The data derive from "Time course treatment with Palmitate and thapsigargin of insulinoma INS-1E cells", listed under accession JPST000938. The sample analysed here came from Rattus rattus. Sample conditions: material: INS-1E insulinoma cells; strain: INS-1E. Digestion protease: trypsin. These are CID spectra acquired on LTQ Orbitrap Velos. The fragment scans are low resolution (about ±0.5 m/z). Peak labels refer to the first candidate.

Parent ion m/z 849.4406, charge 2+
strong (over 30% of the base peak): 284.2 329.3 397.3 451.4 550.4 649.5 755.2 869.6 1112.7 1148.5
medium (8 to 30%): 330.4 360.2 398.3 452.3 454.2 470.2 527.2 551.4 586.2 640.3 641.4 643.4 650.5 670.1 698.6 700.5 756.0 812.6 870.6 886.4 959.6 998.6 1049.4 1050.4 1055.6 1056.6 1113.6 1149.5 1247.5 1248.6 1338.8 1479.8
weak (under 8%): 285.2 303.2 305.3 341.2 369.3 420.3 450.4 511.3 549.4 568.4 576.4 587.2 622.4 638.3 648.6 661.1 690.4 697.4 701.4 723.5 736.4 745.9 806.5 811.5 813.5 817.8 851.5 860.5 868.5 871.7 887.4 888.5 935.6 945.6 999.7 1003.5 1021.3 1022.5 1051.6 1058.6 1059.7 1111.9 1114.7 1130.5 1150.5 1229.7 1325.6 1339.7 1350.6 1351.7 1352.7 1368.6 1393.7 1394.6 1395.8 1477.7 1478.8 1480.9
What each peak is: y1 +K[+304.2054] 451.4; y2 +V 550.4; y3 +V 649.5; y4 +Y 812.6; y5 +G 869.6; y6 +E 998.6; y7 +G 1055.6; y8 +G 1112.7; y10 +PE 1338.8; y10^2 670.1; y11^2 +G 698.6; y12^2 +L 755.2; b2 +[+42.0106]-M[+15.9949]L 303.2; b3 +G 360.2; b5 +PE 586.2; b6 +G 643.4; b7 +G 700.5; b9 +EG 886.4; b10 +Y 1049.4; b11 +V 1148.5; b12 +V 1247.5; y5-H2O 851.5; b5-H2O 568.4; b11-H2O 1130.5; b12-H2O 1229.7; y1+i 452.3; y2+i 551.4; b5+i 587.2; y3+i 650.5; b7+i 701.4; y4+i 813.5; y5+i 870.6; b9+i 887.4; y6+i 999.7; b10+i 1050.4; y7+i 1056.6; y8+i 1113.6; b11+i 1149.5; b12+i 1248.6; y10+i 1339.7
Proposed sequence: [+42.0106]-M[+15.9949]LGPEGGEGYVVK[+304.2054]
Certainty: 99%
Elemental formula: C68[13C]7H120N17[15N]O24S | Share of listed intensity explained: 68% | Cleavages seen: 11 of 12 | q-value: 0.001 | Protein match: Heterogeneous nuclear ribonucleoprotein F (Hnrnpf, Q794E4) | Position in protein: 2-14